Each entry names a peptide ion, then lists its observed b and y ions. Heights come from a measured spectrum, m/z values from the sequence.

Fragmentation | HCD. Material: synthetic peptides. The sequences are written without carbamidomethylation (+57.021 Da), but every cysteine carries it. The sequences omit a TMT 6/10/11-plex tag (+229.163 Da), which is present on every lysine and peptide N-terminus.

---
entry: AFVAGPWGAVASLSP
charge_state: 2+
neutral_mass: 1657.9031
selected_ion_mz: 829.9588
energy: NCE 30
masses: [116.071,203.103,301.207,448.276,547.344,618.381,675.403,958.535,1015.556,1086.593,1185.662,1256.699,1343.731]
heights: [136,500,45,91,272,454,454,409,363,999,363,272,91]
label: ["y1+","y2+","b1+","b2+","b3+","b4+","b5+","b7+","b8+","b9+","b10+","b11+","b12+"]

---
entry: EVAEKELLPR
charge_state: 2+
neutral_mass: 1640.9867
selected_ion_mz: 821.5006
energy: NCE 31
masses: [175.119,272.172,359.213,385.256,458.281,492.824,498.340,529.318,572.834,627.382,629.376,642.398,658.361,685.918,734.445,984.640,1015.619,1113.683,1144.661,1184.720,1257.745,1283.788,1370.830,1467.882]
heights: [160,430,480,170,200,180,500,130,240,100,490,440,280,999,140,360,190,180,589,500,420,589,579,240]
label: ["y1+","y2+","b1+","y3+","b2+","y6++","y4+","b3+","b6++","y5+","b7++","y9++","b4+","b8++","b9++","y6+","b5+","y7+","b6+","y8+","b7+","y9+","b8+","b9+"]

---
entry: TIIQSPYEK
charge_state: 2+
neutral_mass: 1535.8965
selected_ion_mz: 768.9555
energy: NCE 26
masses: [331.218,376.276,383.221,444.302,505.318,557.386,668.382,685.445,765.434,772.477,852.466,980.525,1032.593,1093.609,1161.635,1206.693]
heights: [460,529,10,759,140,759,50,719,999,689,849,629,80,549,250,300]
label: ["b1+","y1+","y4++","b2+","y2+","b3+","y3+","b4+","y4+","b5+","y5+","y6+","b7+","y7+","b8+","y8+"]

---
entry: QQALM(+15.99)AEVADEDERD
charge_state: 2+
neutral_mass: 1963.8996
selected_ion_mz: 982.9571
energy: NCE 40
masses: [290.146,358.229,419.188,486.287,534.215,557.324,663.258,670.409,778.285,817.444,849.322,948.391,1077.433,1148.470]
heights: [280,500,999,509,120,529,360,310,40,40,50,110,40,70]
label: ["y2+","b1+","y3+","b2+","y4+","b3+","y5+","b4+","y6+","b5+","y7+","y8+","y9+","y10+"]

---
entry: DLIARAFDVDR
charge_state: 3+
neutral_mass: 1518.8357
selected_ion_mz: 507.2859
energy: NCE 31
masses: [175.119,290.146,345.197,389.214,399.755,435.274,439.728,458.281,504.241,508.808,566.322,571.365,588.330,615.856,642.402,651.310,673.369,722.347]
heights: [830,31,169,461,184,15,31,200,123,31,907,200,215,108,61,108,999,200]
label: ["y1+","y2+","b1+","y3+","b5++","b6++","y7++","b2+","y4+","b7++","b8++","b3+","y10++","b9++","b4+","y5+","b10++","y6+"]

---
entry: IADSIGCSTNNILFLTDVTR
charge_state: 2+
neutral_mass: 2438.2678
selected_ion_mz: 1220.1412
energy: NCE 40
masses: [175.119,276.167,343.254,375.235,414.291,490.262,529.318,591.310,616.350,704.394,729.434,786.456,851.462,946.487,964.546,1033.519,1077.630,1134.566,1191.673,1248.609,1305.716,1362.652,1406.764,1475.736,1493.796,1588.820,1653.827,1710.848,1823.932,1910.964]
heights: [300,60,509,649,250,90,999,100,490,110,200,170,170,170,160,70,60,40,60,80,70,170,60,60,90,30,40,160,40,140]
label: ["y1+","y2+","b1+","y3+","b2+","y4+","b3+","y5+","b4+","y6+","b5+","b6+","y7+","b7+","y8+","b8+","y9+","b9+","y10+","b10+","y11+","b11+","y12+","b12+","y13+","b13+","y14+","y15+","y16+","y17+"]

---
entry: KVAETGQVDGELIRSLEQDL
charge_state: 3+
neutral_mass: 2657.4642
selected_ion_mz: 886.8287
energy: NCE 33
masses: [132.102,247.129,294.218,343.752,375.187,379.270,443.792,494.316,522.826,586.856,636.390,686.497,693.903,722.414,757.534,786.935,843.477,860.447,900.019,973.531,978.070,987.624,1021.586,1044.645,1078.128,1086.615,1142.649,1172.704,1206.679,1215.658,1264.192,1272.679,1386.799,1387.706,1486.775]
heights: [62,104,83,83,42,146,354,208,208,999,458,21,708,104,21,312,895,125,42,83,42,21,21,42,62,83,125,62,42,42,21,208,21,166,62]
label: ["y1+","y2+","b1++","b2++","y3+","b3++","b4++","b5++","b6++","b7++","b8++","b2+","b9++","b10++","b3+","b11++","b12++","y7+","b13++","y8+","b14++","b5+","b15++","b6+","b16++","y9+","b17++","b7+","b18++","y10+","b19++","y11+","b9+","y12+","y13+"]

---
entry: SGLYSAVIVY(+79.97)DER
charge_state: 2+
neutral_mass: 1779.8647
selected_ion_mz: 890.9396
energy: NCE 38
masses: [175.119,304.162,317.202,374.224,487.308,650.371,662.218,737.403,761.287,808.440,874.371,907.509,973.439,1020.593,1044.476,1119.661,1131.508,1294.572,1464.677,1477.718,1606.760]
heights: [400,999,110,180,290,140,80,150,50,300,90,360,90,180,50,80,130,60,60,70,50]
label: ["y1+","y2+","b1+","b2+","b3+","b4+","y4+","b5+","y5+","b6+","y6+","b7+","y7+","b8+","y8+","b9+","y9+","y10+","y12+","b11+","b12+"]

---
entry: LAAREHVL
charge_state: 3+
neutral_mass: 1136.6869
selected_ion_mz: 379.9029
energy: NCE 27
masses: [132.102,231.170,321.218,385.740,454.269,503.803]
heights: [40,30,10,80,999,120]
label: ["y1+","y2+","b4++","b5++","b6++","b7++"]

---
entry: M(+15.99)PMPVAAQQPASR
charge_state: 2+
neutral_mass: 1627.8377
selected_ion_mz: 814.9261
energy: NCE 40
masses: [175.119,262.151,379.201,430.241,512.780,558.299,578.301,605.299,686.358,757.395,801.420,828.432,872.457,927.501,943.494,1024.553,1071.553]
heights: [430,90,40,589,40,160,50,180,160,340,30,500,30,160,40,999,20]
label: ["y1+","y2+","y7++","y4+","y10++","y5+","y11++","b3+","y6+","y7+","b5+","y8+","b6+","y9+","b7+","y10+","b8+"]